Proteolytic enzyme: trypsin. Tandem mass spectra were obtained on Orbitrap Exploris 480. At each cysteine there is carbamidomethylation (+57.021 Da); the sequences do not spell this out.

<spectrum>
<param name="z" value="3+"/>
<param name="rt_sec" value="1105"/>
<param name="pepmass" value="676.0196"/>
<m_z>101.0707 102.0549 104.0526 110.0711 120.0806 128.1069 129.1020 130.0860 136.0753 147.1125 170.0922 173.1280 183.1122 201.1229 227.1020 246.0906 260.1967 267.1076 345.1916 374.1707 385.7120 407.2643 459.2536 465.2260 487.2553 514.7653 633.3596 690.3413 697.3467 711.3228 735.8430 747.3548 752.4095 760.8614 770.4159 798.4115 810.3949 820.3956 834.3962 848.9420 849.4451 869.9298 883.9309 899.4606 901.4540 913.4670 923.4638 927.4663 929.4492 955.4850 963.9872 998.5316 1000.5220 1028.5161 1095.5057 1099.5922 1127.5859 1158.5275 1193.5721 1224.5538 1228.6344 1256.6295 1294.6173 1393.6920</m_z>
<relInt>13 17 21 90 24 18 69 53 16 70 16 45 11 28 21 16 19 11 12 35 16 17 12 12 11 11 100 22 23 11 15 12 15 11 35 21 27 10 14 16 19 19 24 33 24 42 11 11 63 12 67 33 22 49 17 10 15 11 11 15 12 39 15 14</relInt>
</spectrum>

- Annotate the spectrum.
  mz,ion
102.0549,imm E
104.0526,imm M
110.0711,imm H
120.0806,imm F
129.1020,y1-H2O
130.0860,y1-NH3
147.1125,y1
173.1280,a2
183.1122,b2-H2O
201.1229,b2
227.1020,internal PE
260.1967,y2
267.1076,internal EH
374.1707,internal PEF
385.7120,y6++
407.2643,y3
465.2260,b9++
487.2553,internal PEFL
514.7653,b10++
633.3596,y5
697.3467,b13++
752.4095,y6-H2O
770.4159,y6
798.4115,b8
810.3949,b15++
848.9420,y15++
849.4451,y15++ M+1
883.9309,b16++
899.4606,y7
901.4540,a9
913.4670,y16++
929.4492,b9
955.4850,y17-NH3++
963.9872,y17++
998.5316,y8
1000.5220,a10
1028.5161,b10
1099.5922,a11
1127.5859,b11
1228.6344,y10
1256.6295,b12
1393.6920,b13

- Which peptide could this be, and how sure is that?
  VTEARPGSMVVEHPEFLK - 99%

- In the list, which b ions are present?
  b2, b8, b9, b10, b11, b12, b13, b15 and b16.

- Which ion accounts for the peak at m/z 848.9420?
  The annotation at m/z 848.9420 is y15++, which stands for the last 15 residues (ARPGSMVVEHPEFLK), charge 2+.

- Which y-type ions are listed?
  y1, y2, y3, y5, y6, y7, y8, y10, y15, y16 and y17.